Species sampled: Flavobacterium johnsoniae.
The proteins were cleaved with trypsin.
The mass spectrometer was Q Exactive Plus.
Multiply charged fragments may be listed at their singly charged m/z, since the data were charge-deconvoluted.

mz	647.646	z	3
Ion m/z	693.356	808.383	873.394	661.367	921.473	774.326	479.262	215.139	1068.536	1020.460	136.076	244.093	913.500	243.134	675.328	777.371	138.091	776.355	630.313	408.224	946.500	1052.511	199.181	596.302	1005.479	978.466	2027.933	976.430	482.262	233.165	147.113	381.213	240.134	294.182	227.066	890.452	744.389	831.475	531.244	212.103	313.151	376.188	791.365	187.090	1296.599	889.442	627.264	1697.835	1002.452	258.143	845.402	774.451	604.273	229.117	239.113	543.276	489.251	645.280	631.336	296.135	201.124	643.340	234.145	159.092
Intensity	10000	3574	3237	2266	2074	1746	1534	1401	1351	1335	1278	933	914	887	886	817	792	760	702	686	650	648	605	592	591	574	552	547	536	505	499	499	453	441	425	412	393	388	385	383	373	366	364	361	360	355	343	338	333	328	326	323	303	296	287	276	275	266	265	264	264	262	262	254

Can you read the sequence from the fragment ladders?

For precursor m/z 647.646 and charge 3+: neutral mass 1939.916 Da.

y ions: C-terminus first, starting mass water plus a proton (19.018):
y1 147.113: +128.095 = K
y2 234.145: +87.032 = S
y3 381.213: +147.068 = F
y4 482.262: +101.049 = T
y5 596.302: +114.040 = N
y6 693.356: +97.054 = P
y7 808.383: +115.027 = D
y8 921.473: +113.090 = L/I
y9 1068.536: +147.063 = F
y ion 1697.835: +629.299 = a gap, not read here
What remains between the final y ion and the whole peptide (MH+)? 243.09 = a gap, perhaps D + Q, or E + N, or G + W

Series: b; read from: N-terminus; start: a proton (1.007):
b2 244.093: +243.086 = a gap, perhaps D + Q, or E + N, or G + W
b ion 645.280: +401.187 = a gap, not read here
b ion 774.326: +129.046 = E
b ion 873.394: +99.068 = V
b ion 1020.460: +147.066 = F

Putting the steps together: [243.086][401.187]EVFLDPNTFSK. This is not a full sequence. L = Leu or Ile.

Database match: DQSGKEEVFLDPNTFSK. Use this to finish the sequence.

- DQ: calculated 243.086, observed 243.086
- SGKE: calculated 401.191, observed 401.187
Calculated mass 1939.916 Da; observed 1939.916 Da.

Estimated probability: 99%
Fragment ions: 147.11 [y1]; 201.12 [EV-CO internal]; 212.10 [PN internal]; 227.07 [b2-NH3]; 229.12 [EV internal]; 234.15 [y2]; 240.13 [KE-H2O internal]; 244.09 [b2]; 258.14 [KE internal]; 313.15 [PNT internal]; 376.19 [EVF internal]; 381.21 [y3]; 482.26 [y4]; 596.30 [y5]; 645.28 [b6]; 693.36 [y6]; 774.33 [b7]; 808.38 [y7]; 845.40 [a8]; 873.39 [b8]; 921.47 [y8]; 1002.45 [b9-H2O]; 1020.46 [b9]; 1068.54 [y9]; 1697.84 [y15]